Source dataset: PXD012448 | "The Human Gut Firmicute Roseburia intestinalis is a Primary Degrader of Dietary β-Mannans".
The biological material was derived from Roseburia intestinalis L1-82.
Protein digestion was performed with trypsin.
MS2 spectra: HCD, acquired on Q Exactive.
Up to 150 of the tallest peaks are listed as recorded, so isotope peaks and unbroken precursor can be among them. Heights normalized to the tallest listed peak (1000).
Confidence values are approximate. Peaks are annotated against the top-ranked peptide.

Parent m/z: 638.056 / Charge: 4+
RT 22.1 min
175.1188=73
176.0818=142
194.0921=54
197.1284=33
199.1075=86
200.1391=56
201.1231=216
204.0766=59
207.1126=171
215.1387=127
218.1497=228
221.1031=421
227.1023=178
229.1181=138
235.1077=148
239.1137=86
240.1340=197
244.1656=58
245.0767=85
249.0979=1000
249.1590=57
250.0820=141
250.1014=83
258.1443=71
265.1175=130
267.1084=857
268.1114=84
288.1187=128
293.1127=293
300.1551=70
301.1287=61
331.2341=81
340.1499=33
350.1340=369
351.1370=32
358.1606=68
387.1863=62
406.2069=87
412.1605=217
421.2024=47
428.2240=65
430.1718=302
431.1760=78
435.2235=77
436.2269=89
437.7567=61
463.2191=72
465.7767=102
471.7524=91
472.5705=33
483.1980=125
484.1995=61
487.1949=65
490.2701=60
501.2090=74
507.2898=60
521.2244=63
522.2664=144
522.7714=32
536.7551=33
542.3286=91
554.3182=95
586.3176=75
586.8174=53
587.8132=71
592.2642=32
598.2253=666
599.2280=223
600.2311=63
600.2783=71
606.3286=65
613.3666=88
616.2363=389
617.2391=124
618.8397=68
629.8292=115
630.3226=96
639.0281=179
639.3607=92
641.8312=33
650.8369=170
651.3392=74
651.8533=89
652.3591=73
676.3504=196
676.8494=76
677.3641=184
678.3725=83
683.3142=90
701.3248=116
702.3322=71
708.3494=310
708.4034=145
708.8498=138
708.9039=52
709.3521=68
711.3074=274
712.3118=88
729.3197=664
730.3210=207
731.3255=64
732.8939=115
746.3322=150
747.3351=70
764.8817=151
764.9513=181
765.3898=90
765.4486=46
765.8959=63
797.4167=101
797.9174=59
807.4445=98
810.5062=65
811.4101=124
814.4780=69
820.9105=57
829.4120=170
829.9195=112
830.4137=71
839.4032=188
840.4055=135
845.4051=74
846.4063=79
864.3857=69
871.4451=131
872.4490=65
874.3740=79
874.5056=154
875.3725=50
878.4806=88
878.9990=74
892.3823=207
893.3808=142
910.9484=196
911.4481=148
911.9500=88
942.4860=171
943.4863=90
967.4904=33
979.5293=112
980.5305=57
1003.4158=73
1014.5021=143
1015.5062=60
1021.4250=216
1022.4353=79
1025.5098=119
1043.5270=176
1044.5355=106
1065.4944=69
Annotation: y2 +AK 218.1497; y3 +L 331.2341; y5 +M(ox)Q 606.3286; y6 +A 677.3641; y8 +GH 871.4451; y8²⁺ 436.2269; y9 +A 942.4860; y10 +T 1043.5270; y10²⁺ 522.2664; y11²⁺ +K 586.3176; y12²⁺ +E 650.8369; y13²⁺ +D 708.3494; y13³⁺ 472.5705; y15²⁺ +EI 829.4120; y16²⁺ +Y 910.9484; y17²⁺ +I 967.4904; b2 +EH 267.1084; b3 +Y 430.1718; b4 +A 501.2090; b5 +D 616.2363; b6 +I 729.3197; b7 +Y 892.3823; b8 +E 1021.4250; y2-H2O 200.1391; y2-NH3 201.1231; y5-CH4SO 542.3286; y6-CH4SO 613.3666; y8-CH4SO 807.4445; y9-CH4SO 878.4806; y10-CH4SO 979.5293; y10-H2O 1025.5098; y10-CH4SO²⁺ 490.2701; y11-CH4SO²⁺ 554.3182; y12-CH4SO²⁺ 618.8397; y12-H2O²⁺ 641.8312; y13-CH4SO²⁺ 676.3504; y15-CH4SO²⁺ 797.4167; b2-H2O 249.0979; b3-H2O 412.1605; b4-H2O 483.1980; b5-H2O 598.2253; b6-H2O 711.3074; b7-H2O 874.3740; b8-H2O 1003.4158; a2 239.1137; a6 701.3248; a7 864.3857; YA-CO internal 207.1126; DI internal 229.1181; YA internal 235.1077; EK-H2O internal 240.1340; DE internal 245.0767; EK internal 258.1443; YE-CO internal 265.1175; YE internal 293.1127; ADI internal 300.1551; HY internal 301.1287; EID-H2O internal 340.1499; YAD internal 350.1340; EID internal 358.1606; YADI internal 463.2191; HAM(ox)Q internal 484.1995; HYAD internal 487.1949; DIYE internal 521.2244; b2-H2O iso1 250.1014; b2 iso1 268.1114; YAD internal iso1 351.1370; b3 iso1 431.1760; y10²⁺ iso1 522.7714; y11²⁺ iso1 586.8174; b5-H2O iso1 599.2280; b5-H2O iso2 600.2311; b5 iso1 617.2391; y12²⁺ iso1 651.3392; y13-CH4SO²⁺ iso1 676.8494; y6 iso1 678.3725; a6 iso1 702.3322; y13²⁺ iso1 708.8498; y13²⁺ iso2 709.3521; b6-H2O iso1 712.3118; b6 iso1 730.3210; b6 iso2 731.3255; y15-CH4SO²⁺ iso1 797.9174; y15²⁺ iso1 829.9195; y15²⁺ iso2 830.4137; y8 iso1 872.4490; b7-H2O iso1 875.3725; b7 iso1 893.3808; y16²⁺ iso1 911.4481; y16²⁺ iso2 911.9500; y9 iso1 943.4863; y10-CH4SO iso1 980.5305; b8 iso1 1022.4353; y10 iso1 1044.5355
Sequences that fit:
#1 EHYADIYEIDEKTAGHAM(ox)QLAK [0.99]
Chemical formula: C111H169N29O38S; Monoisotopic mass: 2548.1904 Da; Backbone bonds with an ion: 17 of 21; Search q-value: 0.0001; Observed mass: 2548.195 Da; Order not shown by the fragments: E1-H2, G15-H16, M18-Q19, A21-K22